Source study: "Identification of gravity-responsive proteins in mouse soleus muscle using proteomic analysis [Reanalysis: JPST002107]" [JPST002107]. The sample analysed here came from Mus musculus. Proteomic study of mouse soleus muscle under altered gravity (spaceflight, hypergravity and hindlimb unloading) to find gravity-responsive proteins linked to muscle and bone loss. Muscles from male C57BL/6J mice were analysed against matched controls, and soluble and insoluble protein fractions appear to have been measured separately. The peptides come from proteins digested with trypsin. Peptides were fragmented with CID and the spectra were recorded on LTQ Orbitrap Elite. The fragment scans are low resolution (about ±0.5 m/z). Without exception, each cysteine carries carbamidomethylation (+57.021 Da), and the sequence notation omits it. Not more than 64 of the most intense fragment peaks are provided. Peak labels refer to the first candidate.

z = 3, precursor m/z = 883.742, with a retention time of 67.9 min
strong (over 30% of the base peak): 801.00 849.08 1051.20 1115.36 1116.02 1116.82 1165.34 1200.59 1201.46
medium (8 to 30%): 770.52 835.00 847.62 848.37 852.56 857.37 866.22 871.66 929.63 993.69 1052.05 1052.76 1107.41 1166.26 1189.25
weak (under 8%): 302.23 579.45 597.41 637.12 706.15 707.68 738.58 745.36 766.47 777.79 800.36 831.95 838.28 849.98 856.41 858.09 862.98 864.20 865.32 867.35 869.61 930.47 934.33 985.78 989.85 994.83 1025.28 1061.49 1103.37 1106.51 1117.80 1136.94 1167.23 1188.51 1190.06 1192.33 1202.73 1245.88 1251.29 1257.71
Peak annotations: b3-H2O at 302.23, y9^2 at 579.45, y10^2 at 637.12, y12^2 at 766.47, y19^3 at 801.00, b20^3 at 835.00, y13^2 at 847.62, y14^2 at 929.63, y15^2 at 993.69, y16^2 at 1051.20, y17^2 at 1115.36, y18^2 at 1165.34, y19^2 at 1200.59, y20^2 at 1251.29
Candidates:
1) FTAVEDQYYCVDCYKNFVAKK picked at isotope +1 | 0.85
Formula: C120H174N28O36S2
Intensity explained: 33%
Organism: Mus musculus
Precursor neutral mass: 2648.204 Da (M+1 peak)
Order not shown by the fragments: C10-V11, C13-K20